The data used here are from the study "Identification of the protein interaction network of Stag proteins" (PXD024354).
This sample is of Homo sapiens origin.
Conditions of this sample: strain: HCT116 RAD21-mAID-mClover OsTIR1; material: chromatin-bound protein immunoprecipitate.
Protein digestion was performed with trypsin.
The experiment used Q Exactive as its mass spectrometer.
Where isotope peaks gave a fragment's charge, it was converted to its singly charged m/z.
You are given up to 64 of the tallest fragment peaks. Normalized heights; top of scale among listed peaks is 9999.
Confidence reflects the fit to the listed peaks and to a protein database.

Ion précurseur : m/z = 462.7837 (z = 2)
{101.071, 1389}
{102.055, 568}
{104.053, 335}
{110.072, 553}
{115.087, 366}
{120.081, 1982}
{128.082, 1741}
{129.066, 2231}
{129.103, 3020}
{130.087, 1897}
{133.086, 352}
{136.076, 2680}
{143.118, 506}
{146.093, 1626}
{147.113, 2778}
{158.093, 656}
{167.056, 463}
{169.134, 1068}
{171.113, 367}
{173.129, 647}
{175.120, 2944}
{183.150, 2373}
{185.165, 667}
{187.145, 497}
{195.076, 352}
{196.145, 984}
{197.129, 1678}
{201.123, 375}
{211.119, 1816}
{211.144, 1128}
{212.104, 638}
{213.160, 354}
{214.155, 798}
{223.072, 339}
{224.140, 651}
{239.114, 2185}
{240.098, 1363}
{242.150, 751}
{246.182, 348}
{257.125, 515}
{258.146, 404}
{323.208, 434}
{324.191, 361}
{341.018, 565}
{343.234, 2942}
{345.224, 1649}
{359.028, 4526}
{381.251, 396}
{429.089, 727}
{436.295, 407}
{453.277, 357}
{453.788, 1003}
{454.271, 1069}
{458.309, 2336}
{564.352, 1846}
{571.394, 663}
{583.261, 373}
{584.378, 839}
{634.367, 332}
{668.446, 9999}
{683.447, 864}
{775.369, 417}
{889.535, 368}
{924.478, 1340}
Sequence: QQPIIGIR
Posterior probability: 99%
Modifications: none
Monoisotopic mass: 923.5553 Da
Share of listed intensity explained: 31%
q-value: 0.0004
Protein: E3 ubiquitin-protein ligase MIB1 (MIB1, Q86YT6)
Position in protein: 90-97
Order not fixed by the main ion series: G6-I7
Fragment assignments:
| m/z | ion |
|---|---|
| 175.120 | y_1 |
| 345.224 | y_3 |
| 458.309 | y_4 |
| 571.394 | y_5 |
| 668.446 | y_6 |
| 257.125 | b_2 |
| 158.093 | y_1-NH3 |
| 239.114 | b_2-H2O |
| 240.098 | b_2-NH3 |
| 101.071 | a_1 |
| 454.271 | precursor-NH3++ |
| 381.251 | int PIIG |